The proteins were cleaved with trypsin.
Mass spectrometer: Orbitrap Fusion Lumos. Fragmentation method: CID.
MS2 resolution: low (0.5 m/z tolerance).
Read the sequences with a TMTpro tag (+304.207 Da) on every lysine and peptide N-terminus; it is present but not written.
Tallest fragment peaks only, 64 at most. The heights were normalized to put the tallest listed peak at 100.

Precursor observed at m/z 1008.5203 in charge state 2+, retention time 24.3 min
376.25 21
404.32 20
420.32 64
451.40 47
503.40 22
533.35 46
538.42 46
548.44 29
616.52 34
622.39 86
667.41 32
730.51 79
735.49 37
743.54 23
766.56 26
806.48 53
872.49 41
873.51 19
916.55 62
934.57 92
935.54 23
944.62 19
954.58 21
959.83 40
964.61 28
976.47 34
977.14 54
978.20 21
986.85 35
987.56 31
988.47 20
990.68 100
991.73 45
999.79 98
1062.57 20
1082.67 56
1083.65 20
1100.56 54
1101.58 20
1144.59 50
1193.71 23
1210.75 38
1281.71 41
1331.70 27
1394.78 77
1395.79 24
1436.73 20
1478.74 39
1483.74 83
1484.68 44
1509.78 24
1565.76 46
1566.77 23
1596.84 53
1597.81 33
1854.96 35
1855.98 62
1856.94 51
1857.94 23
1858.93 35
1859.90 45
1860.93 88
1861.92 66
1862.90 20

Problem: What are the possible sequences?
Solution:
* DLPNGDIDEYEK (prob. 99%)

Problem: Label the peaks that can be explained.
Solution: 420.32 [b_1], 451.40 [y_1], 533.35 [b_2], 743.54 [y_3], 872.49 [y_4], 873.51 [y_4 isotope], 916.55 [b_6], 987.56 [y_5], 988.47 [y_5 isotope], 999.79 [parent-H2O++], 1100.56 [y_6], 1101.58 [y_6 isotope], 1144.59 [b_8], 1436.73 [b_10], 1483.74 [y_10], 1484.68 [y_10 isotope], 1565.76 [b_11], 1566.77 [b_11 isotope], 1596.84 [y_11], 1597.81 [y_11 isotope]

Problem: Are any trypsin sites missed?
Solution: None.